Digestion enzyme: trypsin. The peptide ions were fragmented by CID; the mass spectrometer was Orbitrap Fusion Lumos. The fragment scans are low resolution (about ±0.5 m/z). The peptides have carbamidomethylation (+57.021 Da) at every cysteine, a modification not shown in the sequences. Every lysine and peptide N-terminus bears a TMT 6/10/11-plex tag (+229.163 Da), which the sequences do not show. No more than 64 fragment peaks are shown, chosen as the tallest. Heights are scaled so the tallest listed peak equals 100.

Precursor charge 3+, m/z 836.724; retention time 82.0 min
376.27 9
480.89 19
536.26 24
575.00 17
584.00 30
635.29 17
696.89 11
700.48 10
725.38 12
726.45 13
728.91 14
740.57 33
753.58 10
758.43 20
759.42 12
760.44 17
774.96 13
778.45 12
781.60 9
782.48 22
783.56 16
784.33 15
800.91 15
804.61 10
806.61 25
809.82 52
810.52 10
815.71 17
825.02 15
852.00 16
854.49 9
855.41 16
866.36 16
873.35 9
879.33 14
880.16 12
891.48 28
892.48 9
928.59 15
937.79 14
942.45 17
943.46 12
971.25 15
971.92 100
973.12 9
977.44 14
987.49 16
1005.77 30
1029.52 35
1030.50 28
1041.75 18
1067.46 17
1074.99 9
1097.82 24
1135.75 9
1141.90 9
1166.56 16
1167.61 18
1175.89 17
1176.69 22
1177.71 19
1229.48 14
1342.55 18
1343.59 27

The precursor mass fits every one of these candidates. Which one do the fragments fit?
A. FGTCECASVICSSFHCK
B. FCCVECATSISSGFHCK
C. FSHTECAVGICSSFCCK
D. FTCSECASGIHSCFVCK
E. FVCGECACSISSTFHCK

Selected: D, FTCSECASGIHSCFVCK. Matching b and y ions: 3 for A, 3 for B, 4 for C, 16 for D and 2 for E.

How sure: very strong
Peak annotations:
376.27 → y1 +K
536.26 → y2 +C
635.29 → y3 +V
782.48 → y4 +F
942.45 → y5 +C
1029.52 → y6 +S
1166.56 → y7 +H
584.00 → y7²⁺
725.38 → b4
1229.48 → b9
1342.55 → b10 +I
740.57 → b11²⁺ +H
774.96 → b12-H2O²⁺
943.46 → y5 isotope
1030.50 → y6 isotope